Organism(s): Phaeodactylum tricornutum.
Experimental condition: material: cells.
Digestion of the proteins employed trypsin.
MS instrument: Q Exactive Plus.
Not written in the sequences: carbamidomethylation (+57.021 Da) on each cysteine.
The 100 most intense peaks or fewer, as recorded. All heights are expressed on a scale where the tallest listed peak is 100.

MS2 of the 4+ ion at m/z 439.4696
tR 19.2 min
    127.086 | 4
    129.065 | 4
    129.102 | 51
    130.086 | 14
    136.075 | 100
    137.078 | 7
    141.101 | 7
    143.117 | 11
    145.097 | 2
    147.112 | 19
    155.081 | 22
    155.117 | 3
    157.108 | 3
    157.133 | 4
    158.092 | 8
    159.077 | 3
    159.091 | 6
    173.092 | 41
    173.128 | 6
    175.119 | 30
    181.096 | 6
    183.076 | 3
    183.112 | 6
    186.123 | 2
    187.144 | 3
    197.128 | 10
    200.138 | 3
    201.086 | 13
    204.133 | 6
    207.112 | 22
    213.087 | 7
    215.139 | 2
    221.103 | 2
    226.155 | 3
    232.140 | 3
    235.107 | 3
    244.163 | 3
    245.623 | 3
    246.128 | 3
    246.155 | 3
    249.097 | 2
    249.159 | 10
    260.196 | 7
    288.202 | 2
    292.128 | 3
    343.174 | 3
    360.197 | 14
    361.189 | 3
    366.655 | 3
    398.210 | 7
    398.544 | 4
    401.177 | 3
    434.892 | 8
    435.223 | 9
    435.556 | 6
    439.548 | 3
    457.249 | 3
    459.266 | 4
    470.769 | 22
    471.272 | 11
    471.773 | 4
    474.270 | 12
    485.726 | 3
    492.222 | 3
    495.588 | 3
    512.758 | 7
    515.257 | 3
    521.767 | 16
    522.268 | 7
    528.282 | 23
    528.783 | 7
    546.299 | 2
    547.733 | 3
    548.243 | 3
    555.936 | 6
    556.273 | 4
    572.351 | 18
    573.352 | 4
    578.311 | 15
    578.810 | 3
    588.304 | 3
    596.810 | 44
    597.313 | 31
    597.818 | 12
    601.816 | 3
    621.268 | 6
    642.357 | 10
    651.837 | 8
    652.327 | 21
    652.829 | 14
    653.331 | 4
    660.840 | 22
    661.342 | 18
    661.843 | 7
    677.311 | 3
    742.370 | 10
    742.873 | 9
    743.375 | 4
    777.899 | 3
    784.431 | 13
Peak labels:
ion	m/z
imm. Y	136.075
imm. Y M+1	137.078
y1-18	157.108
y1-17	158.092
a2	173.092
y1	175.119
b2-18	183.076
b2	201.086
int. AY-28	207.112
int. PD	213.087
int. AY	235.107
y2	246.155
int. YQ	292.128
y3-17	343.174
y3	360.197
y10^3	398.210
y10^3 M+1	398.544
y4	459.266
y8^2	470.769
y8^2 M+1	471.272
y8^2 M+2	471.773
y9^2	528.282
y9^2 M+1	528.783
y5	572.351
y5 M+1	573.352
y10-17^2	588.304
y10^2	596.810
y10^2 M+1	597.313
y10^2 M+2	597.818
y11-18^2	651.837
y11-17^2	652.327
y11-17^2 M+1	652.829
y11-17^2 M+2	653.331
y11^2	660.840
y11^2 M+1	661.342
y11^2 M+2	661.843
y12^2	742.370
y12^2 M+1	742.873
y12^2 M+2	743.375
y13^2	777.899
y7	784.431
Top candidate: AEAYQHDRPDLVNAR
Conf.: secure
Other contenders: none
PTMs: none
Elemental formula: C74H115N25O25
Error: -0.2 ppm
Share of listed intensity explained: 61%
Backbone bonds with an ion: 12 of 14
Observed mass: 1753.849 Da